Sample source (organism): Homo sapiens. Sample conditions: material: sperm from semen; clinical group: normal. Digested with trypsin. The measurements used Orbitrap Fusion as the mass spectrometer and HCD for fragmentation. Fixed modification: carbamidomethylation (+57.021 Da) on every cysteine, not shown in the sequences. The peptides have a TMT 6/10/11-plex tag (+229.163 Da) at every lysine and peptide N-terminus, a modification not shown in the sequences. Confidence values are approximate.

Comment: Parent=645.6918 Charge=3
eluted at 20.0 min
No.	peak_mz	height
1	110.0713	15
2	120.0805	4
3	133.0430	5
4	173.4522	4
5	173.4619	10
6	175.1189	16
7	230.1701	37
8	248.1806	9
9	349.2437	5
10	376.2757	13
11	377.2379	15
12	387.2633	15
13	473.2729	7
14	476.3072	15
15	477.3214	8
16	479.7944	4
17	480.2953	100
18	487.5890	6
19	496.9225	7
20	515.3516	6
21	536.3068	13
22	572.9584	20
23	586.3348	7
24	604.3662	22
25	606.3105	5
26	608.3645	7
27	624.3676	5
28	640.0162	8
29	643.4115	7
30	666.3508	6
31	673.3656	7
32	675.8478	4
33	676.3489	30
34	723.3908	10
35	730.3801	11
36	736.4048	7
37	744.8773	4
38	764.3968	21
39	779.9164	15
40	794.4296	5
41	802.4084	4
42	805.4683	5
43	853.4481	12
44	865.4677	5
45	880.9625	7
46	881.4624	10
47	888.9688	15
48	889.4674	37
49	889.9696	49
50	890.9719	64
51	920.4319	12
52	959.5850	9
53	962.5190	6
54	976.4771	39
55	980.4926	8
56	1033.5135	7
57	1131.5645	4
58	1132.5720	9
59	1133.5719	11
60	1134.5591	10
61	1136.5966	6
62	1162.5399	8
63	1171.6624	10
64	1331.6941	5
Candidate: FVQCPDGELQKR, probability 99%
Mods: only the fixed ones | Elemental formula: C79[13C]8H141N21[15N]2O24S | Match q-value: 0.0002 | Protein: RuvB-like 2 (RUVBL2, Q9Y230) | Location: 224-235 | Taxon: Homo sapiens | Neutral mass: 1934.054 Da | Order not shown by the fragments: P5-D6, G7-E8, L9-K11
Interpreted peaks:
| m/z | ion |
|---|---|
| 175.1189 | y1 |
| 387.2633 | y4^2 |
| 959.5850 | y6 |
| 480.2953 | y6^2 |
| 1171.6624 | y8 |
| 586.3348 | y8^2 |
| 1331.6941 | y9 |
| 666.3508 | y9^2 |
| 730.3801 | y10^2 |
| 779.9164 | y11^2 |
| 377.2379 | b1 |
| 476.3072 | b2 |
| 604.3662 | b3 |
| 764.3968 | b4 |
| 976.4771 | b6 |
| 1162.5399 | b8 |
| 515.3516 | y2-17 |
| 643.4115 | y3-17 |
| 349.2437 | a1 |
| 736.4048 | a4 |
| 640.0162 | precursor-17^3 |
| 120.0805 | immonium F |
| 133.0430 | immonium C(cam) |
| 230.1701 | tag ion |
Likely also present: NKEDQYDHLDAADMTK, 4+, precursor 646.09. Ions: y1 376.2757, y2 477.3214, y3 608.3645, y4 723.3908, y5 794.4296, y6 865.4677, y7 980.4926